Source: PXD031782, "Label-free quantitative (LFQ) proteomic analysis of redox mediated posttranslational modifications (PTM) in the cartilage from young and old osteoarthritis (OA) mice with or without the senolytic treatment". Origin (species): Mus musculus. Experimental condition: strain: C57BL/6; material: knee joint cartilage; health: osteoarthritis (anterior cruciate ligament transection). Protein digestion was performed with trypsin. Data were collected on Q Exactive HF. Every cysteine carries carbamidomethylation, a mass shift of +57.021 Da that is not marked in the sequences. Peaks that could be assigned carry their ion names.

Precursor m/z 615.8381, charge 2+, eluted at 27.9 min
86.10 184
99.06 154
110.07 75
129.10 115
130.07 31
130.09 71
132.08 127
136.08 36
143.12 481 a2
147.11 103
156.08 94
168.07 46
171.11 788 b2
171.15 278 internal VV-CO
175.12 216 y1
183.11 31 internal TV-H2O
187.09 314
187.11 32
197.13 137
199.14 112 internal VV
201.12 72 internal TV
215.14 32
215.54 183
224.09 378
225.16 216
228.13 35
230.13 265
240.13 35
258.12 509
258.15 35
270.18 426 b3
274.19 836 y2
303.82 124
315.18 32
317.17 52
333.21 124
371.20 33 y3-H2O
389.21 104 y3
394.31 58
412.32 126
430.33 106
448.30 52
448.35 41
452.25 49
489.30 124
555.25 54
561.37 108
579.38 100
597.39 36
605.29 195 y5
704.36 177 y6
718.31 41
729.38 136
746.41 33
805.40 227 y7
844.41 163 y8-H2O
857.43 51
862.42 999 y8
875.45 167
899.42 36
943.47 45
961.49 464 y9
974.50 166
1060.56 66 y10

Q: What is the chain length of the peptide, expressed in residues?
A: 12 residues in total.

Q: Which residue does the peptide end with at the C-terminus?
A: R = arginine.

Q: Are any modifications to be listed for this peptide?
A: Modifications to report: none.

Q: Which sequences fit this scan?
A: AVVVGTVTDDVR 99%